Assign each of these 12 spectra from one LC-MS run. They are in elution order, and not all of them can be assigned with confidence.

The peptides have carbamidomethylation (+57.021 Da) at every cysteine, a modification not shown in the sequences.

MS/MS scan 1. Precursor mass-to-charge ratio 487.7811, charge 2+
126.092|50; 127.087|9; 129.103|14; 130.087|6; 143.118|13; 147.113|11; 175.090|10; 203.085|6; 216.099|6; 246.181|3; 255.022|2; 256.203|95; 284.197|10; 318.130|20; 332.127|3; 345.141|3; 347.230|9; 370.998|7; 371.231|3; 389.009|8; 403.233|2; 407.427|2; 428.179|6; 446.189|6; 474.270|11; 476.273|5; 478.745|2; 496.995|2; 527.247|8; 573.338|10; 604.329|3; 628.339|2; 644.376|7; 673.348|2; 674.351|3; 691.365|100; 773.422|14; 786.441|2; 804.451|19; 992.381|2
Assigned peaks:
- y1 +K, 147.113
- y2 +V, 246.181
- y3 +T, 347.230
- y4 +E, 476.273
- y5 +Q, 604.329
- y6 +S, 691.365
- y7 +I, 804.451
- b2 +(ac)-KI, 284.197
- b3 +S, 371.231
- b5 +QE, 628.339
- y1-H2O, 129.103
- y1-NH3, 130.087
- y6-H2O, 673.348
- y7-H2O, 786.441
- a1, 143.118
- a2, 256.203
- int. SQ, 216.099
- int. SQE, 345.141
- int. SQET, 446.189
Best hit: (ac)-KISQETVK
Reliability: near certain
Formula: C42H75N11O15
Intensity explained: 63%
Species: Homo sapiens

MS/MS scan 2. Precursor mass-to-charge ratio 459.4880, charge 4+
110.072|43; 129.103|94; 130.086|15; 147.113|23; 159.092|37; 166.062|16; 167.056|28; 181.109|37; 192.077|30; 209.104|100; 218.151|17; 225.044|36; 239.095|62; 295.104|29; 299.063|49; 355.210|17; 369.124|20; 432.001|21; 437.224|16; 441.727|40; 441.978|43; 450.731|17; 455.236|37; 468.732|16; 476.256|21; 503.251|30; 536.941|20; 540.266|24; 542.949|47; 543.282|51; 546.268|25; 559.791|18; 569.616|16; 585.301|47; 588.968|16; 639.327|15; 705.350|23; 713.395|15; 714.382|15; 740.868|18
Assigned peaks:
- y1 +K, 147.113
- y2 +A, 218.151
- y3 +H, 355.210
- y5 +TE, 585.301
- y6 +K, 713.395
- y11+++, 476.256
- y13+++ +AE, 542.949
- b2 +AH, 209.104
- b8++, 468.732
- b12++, 740.868
- y1-H2O, 129.103
- y1-NH3, 130.086
- y7-NH3++, 441.727
- a2, 181.109
- imm(H), 110.072
- imm(W), 159.092
- y13+++ isotope, 543.282
Best hit: AHAEERELWKTEHAK
Reliability: near certain
Formula: C80H123N25O25
Intensity explained: 51%
Species: Homo sapiens

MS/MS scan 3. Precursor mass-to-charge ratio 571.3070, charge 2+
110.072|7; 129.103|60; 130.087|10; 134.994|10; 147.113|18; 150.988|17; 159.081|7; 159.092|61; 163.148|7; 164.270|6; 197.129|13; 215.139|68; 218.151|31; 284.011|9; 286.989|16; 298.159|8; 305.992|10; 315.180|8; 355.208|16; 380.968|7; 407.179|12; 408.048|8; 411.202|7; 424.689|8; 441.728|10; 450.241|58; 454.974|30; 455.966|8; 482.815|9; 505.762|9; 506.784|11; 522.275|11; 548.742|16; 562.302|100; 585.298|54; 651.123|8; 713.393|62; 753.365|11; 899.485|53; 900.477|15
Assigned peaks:
- y1 +K, 147.113
- y2 +A, 218.151
- y3 +H, 355.208
- y5 +TE, 585.298
- y6 +K, 713.393
- y7 +W, 899.485
- y7++, 450.241
- y8++ +L, 506.784
- y1-H2O, 129.103
- y1-NH3, 130.087
- y7-NH3++, 441.728
- b3-H2O, 411.202
- a2, 215.139
- prec-H2O++, 562.302
- int. WK, 315.180
- imm(H), 110.072
- imm(W), 159.092
Best hit: ELWKTEHAK
Reliability: near certain
Formula: C52H80N14O15
Intensity explained: 71%
Species: Homo sapiens

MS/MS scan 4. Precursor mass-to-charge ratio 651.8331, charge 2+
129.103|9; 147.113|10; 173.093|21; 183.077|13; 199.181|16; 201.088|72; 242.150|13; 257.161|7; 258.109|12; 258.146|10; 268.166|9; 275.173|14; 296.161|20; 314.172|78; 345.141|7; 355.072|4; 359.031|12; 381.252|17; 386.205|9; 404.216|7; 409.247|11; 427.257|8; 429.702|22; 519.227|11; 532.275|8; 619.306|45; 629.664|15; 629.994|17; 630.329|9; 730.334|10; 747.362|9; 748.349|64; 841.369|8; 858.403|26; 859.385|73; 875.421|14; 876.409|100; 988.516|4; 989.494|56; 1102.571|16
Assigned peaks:
- y1 +K, 147.113
- y2 +Q, 275.173
- y3 +E, 404.216
- y4 +Q, 532.275
- y5 +S, 619.306
- y6 +Q(deam), 748.349
- y7 +Q, 876.409
- y8 +I, 989.494
- y9 +L, 1102.571
- b2 +EA, 201.088
- b3 +L, 314.172
- b4 +I, 427.257
- y1-H2O, 129.103
- y2-H2O, 257.161
- y2-NH3, 258.146
- y3-H2O, 386.205
- y6-H2O, 730.334
- y7-H2O, 858.403
- y7-NH3, 859.385
- y7-H2O++, 429.702
- b2-H2O, 183.077
- b3-H2O, 296.161
- b4-H2O, 409.247
- a2, 173.093
- int. IQ, 242.150
- int. QQ(deam), 258.109
- int. QQ(deam)S, 345.141
Best hit: EALIQQ(deam)SQEQK
Reliability: very likely
Formula: C54H91N15O22
Intensity explained: 84%
Species: Homo sapiens

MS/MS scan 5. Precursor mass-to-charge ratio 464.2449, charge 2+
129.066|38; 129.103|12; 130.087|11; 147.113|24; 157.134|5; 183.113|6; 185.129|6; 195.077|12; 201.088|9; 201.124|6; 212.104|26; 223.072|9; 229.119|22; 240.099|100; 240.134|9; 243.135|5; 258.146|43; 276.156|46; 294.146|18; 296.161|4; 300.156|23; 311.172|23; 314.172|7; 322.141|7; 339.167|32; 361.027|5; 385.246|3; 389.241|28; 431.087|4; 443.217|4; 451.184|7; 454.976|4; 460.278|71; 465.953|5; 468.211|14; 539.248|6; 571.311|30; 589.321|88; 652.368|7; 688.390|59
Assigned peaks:
- y1 +K, 147.113
- y2 +E, 276.156
- y3 +I, 389.241
- y4 +A, 460.278
- y5 +E, 589.321
- y6 +V, 688.390
- b2 +(pyro)-QQ, 240.099
- b3 +V, 339.167
- b4 +E, 468.211
- b5 +A, 539.248
- y1-H2O, 129.103
- y1-NH3, 130.087
- y2-H2O, 258.146
- y5-H2O, 571.311
- b2-NH3, 223.072
- b3-NH3, 322.141
- b4-NH3, 451.184
- a2, 212.104
- a3, 311.172
- int. AI-CO, 157.134
- int. AI, 185.129
- int. EA, 201.088
- int. VE-CO, 201.124
- int. VE, 229.119
- int. IE, 243.135
- int. EAI-H2O, 296.161
- int. VEA, 300.156
- int. EAI, 314.172
- int. EAIE, 443.217
Best hit: (pyro)-QQVEAIEK
Reliability: near certain
Formula: C40H66N10O15
Intensity explained: 87%
Species: Homo sapiens

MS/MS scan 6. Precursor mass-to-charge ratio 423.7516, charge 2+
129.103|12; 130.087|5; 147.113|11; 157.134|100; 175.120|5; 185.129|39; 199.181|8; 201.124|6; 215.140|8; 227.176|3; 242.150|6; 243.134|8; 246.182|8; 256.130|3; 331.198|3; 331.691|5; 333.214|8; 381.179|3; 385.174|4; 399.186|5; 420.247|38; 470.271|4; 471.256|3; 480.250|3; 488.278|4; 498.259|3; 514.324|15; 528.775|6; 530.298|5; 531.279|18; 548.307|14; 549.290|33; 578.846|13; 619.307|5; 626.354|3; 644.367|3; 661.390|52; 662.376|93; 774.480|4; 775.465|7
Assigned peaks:
- y1 +K, 147.113
- y2 +V, 246.182
- y3 +S, 333.214
- y4 +S, 420.247
- y5 +Q(deam), 549.290
- y6 +L, 662.376
- y6++, 331.691
- y7 +L, 775.465
- b2 +AL, 185.129
- y1-H2O, 129.103
- y1-NH3, 130.087
- y5-H2O, 531.279
- y6-H2O, 644.367
- a2, 157.134
- int. LL-CO, 199.181
- int. LQ(deam)-CO, 215.140
- int. LL, 227.176
- int. LQ(deam), 243.134
Best hit: ALLQ(deam)SSVK
Reliability: near certain
Formula: C37H67N9O13
Intensity explained: 71%
Species: Homo sapiens

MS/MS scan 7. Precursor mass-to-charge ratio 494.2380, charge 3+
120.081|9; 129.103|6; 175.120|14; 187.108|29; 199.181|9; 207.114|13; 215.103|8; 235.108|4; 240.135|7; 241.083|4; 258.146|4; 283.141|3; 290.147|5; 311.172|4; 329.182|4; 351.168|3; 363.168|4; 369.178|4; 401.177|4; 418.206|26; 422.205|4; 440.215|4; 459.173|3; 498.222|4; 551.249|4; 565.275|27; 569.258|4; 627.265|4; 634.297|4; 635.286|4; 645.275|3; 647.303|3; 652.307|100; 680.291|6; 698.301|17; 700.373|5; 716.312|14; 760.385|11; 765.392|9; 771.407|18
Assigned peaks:
- y1 +R, 175.120
- y2 +D, 290.147
- y3 +Q, 418.206
- y4 +F, 565.275
- y4++, 283.141
- y5 +S, 652.307
- y6 +I, 765.392
- b2 +EK, 258.146
- b5 +EQ(deam)E, 645.275
- b6 +A, 716.312
- y3-NH3, 401.177
- y5-H2O, 634.297
- y5-NH3, 635.286
- b2-H2O, 240.135
- b3-H2O, 369.178
- b4-H2O, 498.222
- b5-H2O, 627.265
- b6-H2O, 698.301
- int. SF-CO, 207.114
- int. SF, 235.108
- int. SFQ, 363.168
- int. EQ(deam)EA, 459.173
- imm(F), 120.081
Best hit: EKEQ(deam)EAISFQDR
Reliability: near certain
Formula: C62H97N17O25
Intensity explained: 69%
Species: Homo sapiens

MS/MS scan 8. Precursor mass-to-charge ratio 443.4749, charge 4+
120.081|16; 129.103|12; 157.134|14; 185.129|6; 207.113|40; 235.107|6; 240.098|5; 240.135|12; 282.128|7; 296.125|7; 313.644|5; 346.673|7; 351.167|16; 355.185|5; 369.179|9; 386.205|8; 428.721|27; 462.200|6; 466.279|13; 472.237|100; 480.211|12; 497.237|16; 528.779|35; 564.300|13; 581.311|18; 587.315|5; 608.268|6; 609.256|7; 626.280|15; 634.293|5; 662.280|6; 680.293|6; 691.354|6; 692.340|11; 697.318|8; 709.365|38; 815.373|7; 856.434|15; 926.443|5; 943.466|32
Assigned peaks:
- y3 +RYK, 466.279
- y4 +D, 581.311
- y5 +Q, 709.365
- y5++, 355.185
- y6 +F, 856.434
- y6++, 428.721
- y7 +S, 943.466
- y7++, 472.237
- y8++ +I, 528.779
- y9++ +A, 564.300
- y1-H2O, 129.103
- y5-H2O, 691.354
- y5-NH3, 692.340
- y5-NH3++, 346.673
- y7-NH3, 926.443
- b2-H2O, 240.135
- b3-H2O, 369.179
- b4-H2O, 497.237
- b5-H2O, 626.280
- b5-H2O++, 313.644
- b6-H2O, 697.318
- int. AI-CO, 157.134
- int. AI, 185.129
- int. SF-CO, 207.113
- int. SF, 235.107
- int. KEQ, 386.205
- imm(F), 120.081
Best hit: EKEQEAISFQDRYK
Reliability: near certain
Formula: C77H119N21O27
Intensity explained: 84%
Species: Homo sapiens

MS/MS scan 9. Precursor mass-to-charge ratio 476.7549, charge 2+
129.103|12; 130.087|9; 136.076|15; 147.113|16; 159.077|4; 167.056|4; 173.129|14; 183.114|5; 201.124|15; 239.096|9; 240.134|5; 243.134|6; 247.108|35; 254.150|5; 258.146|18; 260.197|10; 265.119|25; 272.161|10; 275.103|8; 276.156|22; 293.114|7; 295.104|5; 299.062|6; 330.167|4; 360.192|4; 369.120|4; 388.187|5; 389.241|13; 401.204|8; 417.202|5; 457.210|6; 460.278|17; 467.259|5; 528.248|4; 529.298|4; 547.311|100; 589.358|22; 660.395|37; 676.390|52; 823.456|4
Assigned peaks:
- y1 +K, 147.113
- y2 +E, 276.156
- y3 +I, 389.241
- y4 +A, 460.278
- y5 +S, 547.311
- y6 +I, 660.395
- y7 +Y, 823.456
- b2 +Q(deam)Y, 293.114
- y1-H2O, 129.103
- y1-NH3, 130.087
- y2-H2O, 258.146
- y5-H2O, 529.298
- b2-H2O, 275.103
- b3-H2O, 388.187
- a2, 265.119
- int. SA, 159.077
- int. IS-CO, 173.129
- int. IS-H2O, 183.114
- int. IS, 201.124
- int. IE, 243.134
- int. ISA-H2O, 254.150
- int. ISA, 272.161
- int. SAIE, 401.204
- imm(Y), 136.076
Best hit: Q(deam)YISAIEK
Reliability: near certain
Formula: C43H69N9O15
Intensity explained: 68%
Species: Homo sapiens

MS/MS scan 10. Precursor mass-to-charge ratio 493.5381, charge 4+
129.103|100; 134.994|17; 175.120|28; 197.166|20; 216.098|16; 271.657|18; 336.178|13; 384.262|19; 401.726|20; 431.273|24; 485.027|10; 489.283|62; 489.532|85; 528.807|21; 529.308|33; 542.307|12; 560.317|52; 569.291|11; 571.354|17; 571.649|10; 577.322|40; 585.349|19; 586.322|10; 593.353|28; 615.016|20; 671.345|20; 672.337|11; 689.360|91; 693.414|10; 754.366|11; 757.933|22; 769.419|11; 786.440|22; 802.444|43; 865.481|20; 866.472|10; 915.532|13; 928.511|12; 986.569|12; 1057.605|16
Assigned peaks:
- y1 +R, 175.120
- y3 +QK, 431.273
- y4 +E, 560.317
- y5 +E, 689.360
- y6 +I, 802.444
- y6++, 401.726
- y7 +I, 915.532
- y8 +A, 986.569
- y9 +A, 1057.605
- y9++, 529.308
- y10++ +K, 593.353
- y12++ +TV, 693.414
- y13++ +E, 757.933
- y15++ +SQ, 865.481
- y15+++, 577.322
- y16+++ +I, 615.016
- b5, 586.322
- b7 +TV, 786.440
- b10++ +KAA, 528.807
- b11++ +I, 585.349
- y4-H2O, 542.307
- y4-H2O++, 271.657
- y5-H2O, 671.345
- y5-NH3, 672.337
- y5-H2O++, 336.178
- b5-NH3, 569.291
- b7-NH3, 769.419
- prec-NH3++++, 489.283
- int. SQ, 216.098
- int. KAAI, 384.262
- prec-NH3++++ isotope, 489.532
Best hit: KISQETVKAAIIEEQKR
Reliability: near certain
Formula: C85H151N25O28
Intensity explained: 80%
Species: Homo sapiens

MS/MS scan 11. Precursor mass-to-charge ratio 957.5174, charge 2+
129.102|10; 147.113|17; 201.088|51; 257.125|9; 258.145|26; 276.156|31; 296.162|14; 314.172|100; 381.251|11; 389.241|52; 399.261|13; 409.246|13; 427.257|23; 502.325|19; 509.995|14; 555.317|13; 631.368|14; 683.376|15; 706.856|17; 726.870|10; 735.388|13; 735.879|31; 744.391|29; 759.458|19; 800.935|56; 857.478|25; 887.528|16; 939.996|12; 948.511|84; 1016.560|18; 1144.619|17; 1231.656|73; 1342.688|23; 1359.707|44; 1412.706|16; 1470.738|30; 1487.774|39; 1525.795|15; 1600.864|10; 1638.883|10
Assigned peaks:
- y1 +K, 147.113
- y2 +E, 276.156
- y3 +L, 389.241
- y4 +I, 502.325
- y5 +E, 631.368
- y6 +K, 759.458
- y7 +Q, 887.528
- y8 +E, 1016.560
- y9 +Q, 1144.619
- y10 +S, 1231.656
- y11 +Q, 1359.707
- y12 +Q, 1487.774
- y12++, 744.391
- y13 +I, 1600.864
- y13++, 800.935
- y14++ +L, 857.478
- b2 +EA, 201.088
- b3 +L, 314.172
- b4 +I, 427.257
- b5 +Q, 555.317
- b6 +Q, 683.376
- b12, 1412.706
- b12++, 706.856
- b13 +I, 1525.795
- b14 +L, 1638.883
- y1-H2O, 129.102
- y2-H2O, 258.145
- y11-NH3, 1342.688
- y12-NH3, 1470.738
- y12-H2O++, 735.388
- y12-NH3++, 735.879
- b3-H2O, 296.162
- b4-H2O, 409.246
- a4, 399.261
- prec-H2O++, 948.511
- int. QQ, 257.125
Best hit: EALIQQSQEQKEILEK
Reliability: near certain
Formula: C82H140N22O30
Intensity explained: 96%
Species: Homo sapiens

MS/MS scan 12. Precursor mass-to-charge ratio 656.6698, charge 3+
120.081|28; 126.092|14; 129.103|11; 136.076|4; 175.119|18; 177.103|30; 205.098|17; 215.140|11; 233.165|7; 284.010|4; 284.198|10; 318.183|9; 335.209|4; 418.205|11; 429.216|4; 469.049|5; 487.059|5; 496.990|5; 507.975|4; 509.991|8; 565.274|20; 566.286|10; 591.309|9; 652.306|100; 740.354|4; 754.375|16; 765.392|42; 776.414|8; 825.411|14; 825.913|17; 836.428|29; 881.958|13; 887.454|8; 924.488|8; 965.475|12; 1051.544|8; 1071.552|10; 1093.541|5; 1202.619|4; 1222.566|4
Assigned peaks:
- y1 +R, 175.119
- y3 +QD, 418.205
- y4 +F, 565.274
- y5 +S, 652.306
- y6 +I, 765.392
- y7 +A, 836.428
- y8 +E, 965.475
- y10 +EQ, 1222.566
- y12++ +EK, 740.354
- y13++ +K(carb), 825.913
- b2 +GF, 205.098
- b3 +L, 318.183
- a2, 177.103
- imm(F), 120.081
Best hit: GFLK(carb)EKEQEAISFQDR
Reliability: likely
Other candidates: GFLKEK(carb)EQEAISFQDR [long shot]; (carb)-GFLKEKEQEAISFQDR [long shot]
The peaks do not settle the modification site.
Species: Homo sapiens

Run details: The sample originates from Homo sapiens. Protease for the digest: trypsin. Acquired with HCD fragmentation.